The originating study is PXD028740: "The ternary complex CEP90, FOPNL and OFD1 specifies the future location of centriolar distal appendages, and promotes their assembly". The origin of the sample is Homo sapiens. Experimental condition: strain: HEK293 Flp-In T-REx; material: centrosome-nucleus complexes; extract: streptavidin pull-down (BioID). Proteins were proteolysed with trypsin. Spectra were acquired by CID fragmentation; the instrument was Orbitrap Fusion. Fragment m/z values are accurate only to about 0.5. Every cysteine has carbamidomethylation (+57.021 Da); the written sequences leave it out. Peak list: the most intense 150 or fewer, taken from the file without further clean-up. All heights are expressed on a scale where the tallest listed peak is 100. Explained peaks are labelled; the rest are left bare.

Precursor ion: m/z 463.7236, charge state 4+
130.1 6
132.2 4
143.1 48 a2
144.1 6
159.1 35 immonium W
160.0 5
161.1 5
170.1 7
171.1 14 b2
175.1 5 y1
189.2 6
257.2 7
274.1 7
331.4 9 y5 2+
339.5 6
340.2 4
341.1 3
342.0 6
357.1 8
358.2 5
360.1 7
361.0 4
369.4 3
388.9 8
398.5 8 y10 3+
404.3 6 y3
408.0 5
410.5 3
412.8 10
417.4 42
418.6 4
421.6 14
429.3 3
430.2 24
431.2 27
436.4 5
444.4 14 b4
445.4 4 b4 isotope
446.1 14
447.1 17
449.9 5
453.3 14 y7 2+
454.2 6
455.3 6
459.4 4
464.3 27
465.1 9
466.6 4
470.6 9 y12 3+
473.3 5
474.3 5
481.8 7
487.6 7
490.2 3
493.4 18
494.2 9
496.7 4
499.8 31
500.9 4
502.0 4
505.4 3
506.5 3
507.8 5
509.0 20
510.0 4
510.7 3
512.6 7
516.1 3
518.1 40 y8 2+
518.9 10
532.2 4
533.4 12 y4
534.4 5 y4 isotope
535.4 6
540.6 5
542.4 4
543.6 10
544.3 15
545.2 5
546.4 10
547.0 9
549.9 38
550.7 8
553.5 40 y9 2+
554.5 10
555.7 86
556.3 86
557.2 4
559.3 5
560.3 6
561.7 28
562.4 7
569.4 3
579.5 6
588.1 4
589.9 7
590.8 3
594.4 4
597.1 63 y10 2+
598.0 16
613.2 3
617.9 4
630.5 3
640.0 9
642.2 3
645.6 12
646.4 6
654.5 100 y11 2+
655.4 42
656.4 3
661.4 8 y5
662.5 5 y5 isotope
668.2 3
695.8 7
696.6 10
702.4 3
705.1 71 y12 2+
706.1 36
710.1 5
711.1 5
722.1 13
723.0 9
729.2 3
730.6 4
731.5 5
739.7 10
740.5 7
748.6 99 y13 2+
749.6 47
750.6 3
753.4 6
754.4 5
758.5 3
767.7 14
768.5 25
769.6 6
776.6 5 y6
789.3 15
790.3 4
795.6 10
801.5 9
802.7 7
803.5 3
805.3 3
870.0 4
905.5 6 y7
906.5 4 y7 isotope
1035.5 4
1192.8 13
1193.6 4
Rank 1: GLWSTDSAEEDKETKR [high]
Elemental formula: C77H122N22O31 | Bond coverage: 13 of 15 | From protein: M-phase phosphoprotein 8 (MPHOSPH8, Q99549) | Species: Homo sapiens | Neutral mass: 1850.865 Da | Order not fixed by the main ion series: G1-L2, T14-K15